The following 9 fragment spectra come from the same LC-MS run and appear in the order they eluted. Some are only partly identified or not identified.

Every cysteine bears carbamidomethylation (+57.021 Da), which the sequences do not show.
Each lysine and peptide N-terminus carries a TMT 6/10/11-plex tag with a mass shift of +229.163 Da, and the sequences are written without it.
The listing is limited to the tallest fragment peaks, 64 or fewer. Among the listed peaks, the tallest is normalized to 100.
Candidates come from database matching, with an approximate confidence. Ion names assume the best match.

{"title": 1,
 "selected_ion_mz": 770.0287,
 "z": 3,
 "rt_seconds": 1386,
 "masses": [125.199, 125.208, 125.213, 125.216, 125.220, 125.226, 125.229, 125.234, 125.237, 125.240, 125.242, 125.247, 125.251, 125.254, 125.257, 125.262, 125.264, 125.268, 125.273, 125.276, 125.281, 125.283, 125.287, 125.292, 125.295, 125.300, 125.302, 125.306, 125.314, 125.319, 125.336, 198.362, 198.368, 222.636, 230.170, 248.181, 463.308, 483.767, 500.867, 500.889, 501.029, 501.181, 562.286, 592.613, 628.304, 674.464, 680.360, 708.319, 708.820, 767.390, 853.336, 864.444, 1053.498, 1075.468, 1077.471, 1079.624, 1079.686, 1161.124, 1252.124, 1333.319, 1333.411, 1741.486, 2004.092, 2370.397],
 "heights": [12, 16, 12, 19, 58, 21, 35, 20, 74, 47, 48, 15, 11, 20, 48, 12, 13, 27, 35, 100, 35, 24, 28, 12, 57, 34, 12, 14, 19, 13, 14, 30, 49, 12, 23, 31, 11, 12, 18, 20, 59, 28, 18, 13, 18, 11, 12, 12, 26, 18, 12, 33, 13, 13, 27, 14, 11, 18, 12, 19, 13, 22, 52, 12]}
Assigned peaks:
- y2 +SK, 463.308
- y4 +GC, 680.360
- y5 +S, 767.390
- y6 +P, 864.444
- b2 +KS, 674.464
- b5^2 +CCE, 562.286
- tag ion, 230.170
Suggested sequence: KSCCECCPSGCSK at M+1
Probability: 0.85
Also possible: anything else (prob. 0.15)
Elemental formula: C82[13C]12H158N23[15N]3O30S5 | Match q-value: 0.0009

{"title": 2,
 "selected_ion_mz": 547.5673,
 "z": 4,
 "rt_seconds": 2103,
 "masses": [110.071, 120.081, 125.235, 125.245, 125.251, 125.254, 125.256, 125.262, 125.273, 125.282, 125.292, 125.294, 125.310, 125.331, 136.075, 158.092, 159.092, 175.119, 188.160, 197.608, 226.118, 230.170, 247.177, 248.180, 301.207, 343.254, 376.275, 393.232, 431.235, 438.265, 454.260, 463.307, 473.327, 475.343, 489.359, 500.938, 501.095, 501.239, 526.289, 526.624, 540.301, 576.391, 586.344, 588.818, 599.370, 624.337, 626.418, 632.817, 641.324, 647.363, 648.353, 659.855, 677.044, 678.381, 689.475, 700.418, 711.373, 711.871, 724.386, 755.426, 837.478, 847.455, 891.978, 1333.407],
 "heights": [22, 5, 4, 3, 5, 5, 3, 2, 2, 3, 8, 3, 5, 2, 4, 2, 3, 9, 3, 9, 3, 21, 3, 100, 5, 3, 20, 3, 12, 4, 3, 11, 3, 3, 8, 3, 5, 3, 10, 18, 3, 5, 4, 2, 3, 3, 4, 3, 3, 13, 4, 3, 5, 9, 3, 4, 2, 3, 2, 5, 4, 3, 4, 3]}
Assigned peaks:
- y1 +K, 376.275
- y2 +L, 489.359
- y3 +H, 626.418
- b1 +L, 343.254
- b3 +QQ, 599.370
- b4 +T, 700.418
- b5 +H, 837.478
- b8^2 +PQN, 588.818
- b9^2 +A, 624.337
- b10^2 +A, 659.855
- H immonium, 110.071
- tag ion, 230.170
Suggested sequence: LQQTHPQNAAQ(+0.98)IHLK at M+1
Probability: 0.80
Also possible: LQQTHPQNAAQIHLK at M+2 (prob. 0.05)
Deamidation and a 13C precursor both add about 1 Da.

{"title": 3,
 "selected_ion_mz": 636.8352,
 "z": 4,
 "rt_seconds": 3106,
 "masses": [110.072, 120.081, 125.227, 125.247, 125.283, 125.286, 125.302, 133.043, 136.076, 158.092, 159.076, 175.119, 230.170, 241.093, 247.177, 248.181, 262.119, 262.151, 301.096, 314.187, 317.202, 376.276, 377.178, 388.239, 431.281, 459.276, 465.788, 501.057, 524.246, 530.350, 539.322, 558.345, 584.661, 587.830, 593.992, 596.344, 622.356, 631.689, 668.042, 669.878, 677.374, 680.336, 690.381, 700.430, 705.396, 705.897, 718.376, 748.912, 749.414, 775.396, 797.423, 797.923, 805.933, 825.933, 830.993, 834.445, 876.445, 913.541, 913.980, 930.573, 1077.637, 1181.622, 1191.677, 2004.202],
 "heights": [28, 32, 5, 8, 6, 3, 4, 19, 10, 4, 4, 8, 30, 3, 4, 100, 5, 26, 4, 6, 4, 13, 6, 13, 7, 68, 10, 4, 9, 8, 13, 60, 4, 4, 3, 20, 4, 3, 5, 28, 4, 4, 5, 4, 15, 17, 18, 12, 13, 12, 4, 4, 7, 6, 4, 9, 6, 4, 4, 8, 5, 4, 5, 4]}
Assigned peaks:
- y1 +R, 175.119
- y7, 930.573
- y7^2, 465.788
- y8 +F, 1077.637
- y8^2, 539.322
- y9 +N, 1191.677
- y9^2, 596.344
- y10^2 +F, 669.878
- y11^2 +A, 705.396
- y12^2 +S, 748.912
- y13^2 +N, 805.933
- y14^2 +G, 834.445
- b1 +S, 317.202
- b2 +A, 388.239
- b3 +A, 459.276
- b4 +V, 558.345
- b5 +C, 718.376
- b6 +G, 775.396
- b7 +T, 876.445
- y1-NH3, 158.092
- y4-NH3, 700.430
- y7-NH3, 913.541
- y9-NH3^2, 587.830
- y13-NH3^2, 797.423
- y14-NH3^2, 825.933
- a3, 431.281
- a4, 530.350
- a5, 690.381
- int. GT, 159.076
- int. FN, 262.119
- F immonium, 120.081
- C(cam) immonium, 133.043
- tag ion, 230.170
- y11^2 13C, 705.897
- y12^2 13C, 749.414
- y13-NH3^2 13C, 797.923
Suggested sequence: SAAVCGTGNSAFNFGGVANKR at M+1
Probability: 0.99
Elemental formula: C103[13C]8H177N31[15N]2O33S | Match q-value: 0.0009

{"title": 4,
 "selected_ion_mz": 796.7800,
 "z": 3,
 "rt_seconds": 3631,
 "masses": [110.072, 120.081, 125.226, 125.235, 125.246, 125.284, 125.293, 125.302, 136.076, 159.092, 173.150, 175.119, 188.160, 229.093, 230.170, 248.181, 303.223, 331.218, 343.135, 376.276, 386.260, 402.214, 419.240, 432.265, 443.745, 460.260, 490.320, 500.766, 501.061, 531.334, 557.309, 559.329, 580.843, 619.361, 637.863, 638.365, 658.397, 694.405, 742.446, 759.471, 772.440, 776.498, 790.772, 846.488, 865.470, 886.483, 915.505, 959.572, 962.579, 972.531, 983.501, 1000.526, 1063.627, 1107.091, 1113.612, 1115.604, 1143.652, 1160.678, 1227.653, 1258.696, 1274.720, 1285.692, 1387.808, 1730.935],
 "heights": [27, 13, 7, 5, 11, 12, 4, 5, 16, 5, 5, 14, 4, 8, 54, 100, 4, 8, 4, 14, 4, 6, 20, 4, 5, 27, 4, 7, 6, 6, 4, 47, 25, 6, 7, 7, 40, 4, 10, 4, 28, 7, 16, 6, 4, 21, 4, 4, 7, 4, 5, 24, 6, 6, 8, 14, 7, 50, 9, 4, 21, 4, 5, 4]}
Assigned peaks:
- y1 +R, 175.119
- y3 +PF, 419.240
- y4 +K, 776.498
- y5 +W, 962.579
- y6 +T, 1063.627
- y7 +P, 1160.678
- y7^2, 580.843
- y8 +N, 1274.720
- y8^2, 637.863
- y9 +L, 1387.808
- y9^2, 694.405
- y12^2 +NNN, 865.470
- b1 +T, 331.218
- b2 +E, 460.260
- b3 +V, 559.329
- b4 +V, 658.397
- b5 +N, 772.440
- b6 +N, 886.483
- b7 +N, 1000.526
- b8 +L, 1113.612
- b9 +N, 1227.653
- y3-NH3, 402.214
- y4-NH3, 759.471
- y7-NH3, 1143.652
- b7-NH3, 983.501
- a1, 303.223
- a2, 432.265
- a3, 531.334
- a7, 972.531
- precursor-NH3^3, 790.772
- int. NN, 229.093
- int. NNN, 343.135
- int. PTWK, 742.446
- F immonium, 120.081
- W immonium, 159.092
- tag ion, 230.170
- y8^2 13C, 638.365
Suggested sequence: TEVVNNNLNPTWKPFR at M+1
Probability: 0.99
Elemental formula: C103[13C]8H173N27[15N]2O29 | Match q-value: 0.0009

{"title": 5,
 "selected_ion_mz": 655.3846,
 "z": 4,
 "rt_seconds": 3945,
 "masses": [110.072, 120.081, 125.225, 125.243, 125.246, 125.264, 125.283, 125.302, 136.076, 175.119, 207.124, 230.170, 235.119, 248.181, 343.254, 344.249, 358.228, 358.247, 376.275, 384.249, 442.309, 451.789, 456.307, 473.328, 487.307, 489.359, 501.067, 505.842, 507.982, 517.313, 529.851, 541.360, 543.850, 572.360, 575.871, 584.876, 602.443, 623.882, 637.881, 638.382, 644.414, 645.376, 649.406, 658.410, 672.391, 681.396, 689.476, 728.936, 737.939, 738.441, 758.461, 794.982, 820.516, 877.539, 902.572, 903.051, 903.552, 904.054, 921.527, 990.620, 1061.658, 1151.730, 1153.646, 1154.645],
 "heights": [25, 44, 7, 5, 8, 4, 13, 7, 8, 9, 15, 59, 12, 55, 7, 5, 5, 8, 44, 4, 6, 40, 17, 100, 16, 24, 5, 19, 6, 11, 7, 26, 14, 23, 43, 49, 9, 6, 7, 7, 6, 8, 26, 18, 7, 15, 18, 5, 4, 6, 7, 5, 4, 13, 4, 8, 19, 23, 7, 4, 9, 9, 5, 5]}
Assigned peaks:
- y1 +K, 376.275
- y2 +P, 473.328
- y4 +GD, 645.376
- y5 +L, 758.461
- y6 +Y, 921.527
- b3^2 +KGA, 358.247
- b5^2 +PV, 456.307
- b6^2 +V, 505.842
- b7^2 +A, 541.360
- b8^2 +S, 584.876
- b9^2 +F, 658.410
- b11^3 +PH, 517.313
- b8-H2O^2, 575.871
- b9-H2O^2, 649.406
- int. PH-CO, 207.124
- int. PH, 235.119
- H immonium, 110.072
- F immonium, 120.081
- Y immonium, 136.076
- tag ion, 230.170
Suggested sequence: KGAPVVASFPHFYLGDPK at M+1
Probability: 0.99
Elemental formula: C117[13C]12H196N25[15N]3O29 | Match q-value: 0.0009

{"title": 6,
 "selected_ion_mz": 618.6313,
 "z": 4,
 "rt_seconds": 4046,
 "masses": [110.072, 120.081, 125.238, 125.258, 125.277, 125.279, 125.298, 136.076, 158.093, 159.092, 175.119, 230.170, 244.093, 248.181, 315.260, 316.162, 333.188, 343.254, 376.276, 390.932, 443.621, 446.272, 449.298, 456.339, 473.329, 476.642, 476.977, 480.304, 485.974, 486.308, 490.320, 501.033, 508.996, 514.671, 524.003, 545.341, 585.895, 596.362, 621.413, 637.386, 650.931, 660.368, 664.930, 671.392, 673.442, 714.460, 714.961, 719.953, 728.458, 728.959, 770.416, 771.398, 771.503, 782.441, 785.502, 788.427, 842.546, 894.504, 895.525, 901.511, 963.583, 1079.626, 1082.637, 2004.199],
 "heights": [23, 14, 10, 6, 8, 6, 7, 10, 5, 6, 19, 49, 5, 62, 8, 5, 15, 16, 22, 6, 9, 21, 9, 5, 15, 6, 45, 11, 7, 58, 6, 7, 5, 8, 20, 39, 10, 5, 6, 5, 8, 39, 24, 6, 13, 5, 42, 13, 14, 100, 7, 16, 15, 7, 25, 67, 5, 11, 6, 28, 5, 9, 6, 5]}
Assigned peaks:
- y1 +R, 175.119
- y3 +SA, 333.188
- y4 +L, 446.272
- y5 +V, 545.341
- y6 +D, 660.368
- y7 +Q, 788.427
- y8 +I, 901.511
- b4^2, 585.895
- b4^3, 390.932
- b5^2 +A, 621.413
- b6^2 +S, 664.930
- b6^3, 443.621
- b7^2 +Q, 728.959
- b7^3, 486.308
- b8^2 +I, 785.502
- b8^3, 524.003
- b11^2 +IQD, 963.583
- y1-NH3, 158.093
- y3-NH3, 316.162
- y7-H2O, 770.416
- y7-NH3, 771.398
- b7-H2O^2, 719.953
- int. QD, 244.093
- tag ion, 230.170
Suggested sequence: KKPEASQIIQDVLSAR at M+1
Probability: 0.99
Elemental formula: C101[13C]12H195N26[15N]3O31 | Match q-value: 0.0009

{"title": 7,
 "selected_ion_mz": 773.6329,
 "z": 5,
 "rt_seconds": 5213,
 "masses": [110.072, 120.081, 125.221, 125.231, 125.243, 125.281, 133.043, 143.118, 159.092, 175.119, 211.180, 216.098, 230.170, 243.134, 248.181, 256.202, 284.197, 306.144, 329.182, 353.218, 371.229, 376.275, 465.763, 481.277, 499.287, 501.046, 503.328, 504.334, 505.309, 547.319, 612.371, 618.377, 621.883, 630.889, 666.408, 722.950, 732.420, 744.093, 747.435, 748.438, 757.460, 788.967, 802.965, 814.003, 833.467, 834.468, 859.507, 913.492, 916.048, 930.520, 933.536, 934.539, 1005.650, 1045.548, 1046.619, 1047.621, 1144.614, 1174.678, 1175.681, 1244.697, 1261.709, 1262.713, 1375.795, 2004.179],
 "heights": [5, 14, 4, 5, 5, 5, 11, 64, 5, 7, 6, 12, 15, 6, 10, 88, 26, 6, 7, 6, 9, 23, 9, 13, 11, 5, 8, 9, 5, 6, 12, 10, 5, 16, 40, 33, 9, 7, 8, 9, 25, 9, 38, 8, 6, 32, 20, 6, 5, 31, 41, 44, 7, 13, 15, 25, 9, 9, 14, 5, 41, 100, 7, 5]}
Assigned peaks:
- y1 +K, 376.275
- y2 +Q, 504.334
- y3 +N, 618.377
- y4 +N, 732.420
- y5 +T, 833.467
- y6 +P, 930.520
- y6^2, 465.763
- y7 +D, 1045.548
- y8 +V, 1144.614
- b5, 1005.650
- b5^2, 503.328
- b8^2 +PGT, 630.889
- b9^2 +A, 666.408
- b10^2 +L, 722.950
- b11^2 +C, 802.965
- b12^2 +L, 859.507
- b13^2 +L, 916.048
- y6-NH3, 913.492
- b8-H2O^2, 621.883
- int. TGF, 306.144
- F immonium, 120.081
- C(cam) immonium, 133.043
- tag ion, 230.170
- y5 13C, 834.468
Suggested sequence: KGFITPGTALCLLEAQAATGFIVDPTNNQK at M+1
Probability: 0.98
Elemental formula: C165[13C]12H287N40[15N]3O50S | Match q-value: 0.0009

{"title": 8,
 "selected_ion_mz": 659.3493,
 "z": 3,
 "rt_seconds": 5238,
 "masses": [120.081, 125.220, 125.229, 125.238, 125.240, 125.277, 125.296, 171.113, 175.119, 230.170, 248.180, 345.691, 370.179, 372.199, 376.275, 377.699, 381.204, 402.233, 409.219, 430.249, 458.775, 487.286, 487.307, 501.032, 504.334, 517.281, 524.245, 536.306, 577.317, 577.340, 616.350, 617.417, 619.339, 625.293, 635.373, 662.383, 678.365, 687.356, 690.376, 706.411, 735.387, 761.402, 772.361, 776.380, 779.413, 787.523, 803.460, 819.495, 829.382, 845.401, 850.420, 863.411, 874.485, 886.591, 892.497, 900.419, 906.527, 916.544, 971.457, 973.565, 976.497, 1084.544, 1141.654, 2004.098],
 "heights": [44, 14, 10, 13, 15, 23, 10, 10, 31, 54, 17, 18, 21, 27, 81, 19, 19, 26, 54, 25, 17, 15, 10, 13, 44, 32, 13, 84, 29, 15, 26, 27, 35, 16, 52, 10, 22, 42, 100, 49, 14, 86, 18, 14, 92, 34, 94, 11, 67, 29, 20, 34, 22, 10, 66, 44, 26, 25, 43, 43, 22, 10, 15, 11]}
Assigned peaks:
- y1 +R, 175.119
- y3 +SF, 409.219
- y4 +D, 524.245
- y5 +T, 625.293
- y6 +F, 772.361
- y7 +G, 829.382
- y8 +A, 900.419
- y9 +A, 971.457
- y10 +L, 1084.544
- b2 +EA, 430.249
- b3 +F, 577.317
- b4 +T, 678.365
- b5 +T, 779.413
- b6 +L, 892.497
- b5-H2O, 761.402
- b6-H2O, 874.485
- F immonium, 120.081
- tag ion, 230.170
Suggested sequence: EAFTTLLAAGFTDSFR
Probability: 0.75
Also possible: anything else (prob. 0.25)

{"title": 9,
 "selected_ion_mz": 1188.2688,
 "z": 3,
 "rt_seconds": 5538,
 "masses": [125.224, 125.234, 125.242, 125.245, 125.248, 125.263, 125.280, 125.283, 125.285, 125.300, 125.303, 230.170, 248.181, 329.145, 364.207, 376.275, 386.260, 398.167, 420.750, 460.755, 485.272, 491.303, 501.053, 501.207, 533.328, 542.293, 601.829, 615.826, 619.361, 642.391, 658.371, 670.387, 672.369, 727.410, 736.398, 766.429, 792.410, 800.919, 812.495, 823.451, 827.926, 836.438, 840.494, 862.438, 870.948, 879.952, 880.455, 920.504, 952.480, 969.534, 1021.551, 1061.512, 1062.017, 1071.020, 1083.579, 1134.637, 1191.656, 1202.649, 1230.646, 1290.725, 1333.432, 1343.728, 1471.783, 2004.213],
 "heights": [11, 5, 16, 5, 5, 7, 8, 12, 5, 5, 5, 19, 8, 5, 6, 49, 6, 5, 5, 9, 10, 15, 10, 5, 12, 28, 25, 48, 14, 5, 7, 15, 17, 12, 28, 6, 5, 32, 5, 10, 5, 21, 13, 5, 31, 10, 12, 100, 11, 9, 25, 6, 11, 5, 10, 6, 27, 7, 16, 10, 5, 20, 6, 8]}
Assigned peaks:
- y1 +K, 376.275
- y2 +D, 491.303
- y3 +Q, 619.361
- y4 +F, 766.429
- y5 +G, 823.451
- y6 +P, 920.504
- y6^2, 460.755
- y7 +T, 1021.551
- y8 +L, 1134.637
- y9 +G, 1191.656
- y10 +V, 1290.725
- b2 +GV, 386.260
- b3 +F, 533.328
- b4 +H, 670.387
- b5 +G, 727.410
- b5^2, 364.207
- b6 +I, 840.494
- b6^2, 420.750
- b7 +E, 969.534
- b7^2, 485.272
- b8 +N, 1083.579
- b8^2, 542.293
- b9 +F, 1230.646
- b9^2, 615.826
- b10 +I, 1343.728
- b10^2, 672.369
- b11 +Q, 1471.783
- b11^2, 736.398
- b12^2 +E, 800.919
- b13^2 +A, 836.438
- b14^2 +S, 879.952
- b12-NH3^2, 792.410
- b13-NH3^2, 827.926
- b14-H2O^2, 870.948
- b15-H2O^2, 952.480
- b17-H2O^2, 1061.512
- b17-NH3^2, 1062.017
- a4, 642.391
- a6, 812.495
- a9, 1202.649
- int. QEA, 329.145
- tag ion, 230.170
- b14^2 13C, 880.455
Suggested sequence: GVFHGIENFIQEASYMSMVGLTPGFQDK at M+2
Probability: 0.99
Elemental formula: C156[13C]8H248N36[15N]2O46S2 | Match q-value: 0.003

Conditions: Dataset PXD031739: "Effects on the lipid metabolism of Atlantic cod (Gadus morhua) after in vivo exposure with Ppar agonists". This sample is of Gadus morhua origin. Sample conditions: material: liver. For digestion, trypsin was used. Spectra were acquired by HCD fragmentation; the instrument was Q Exactive.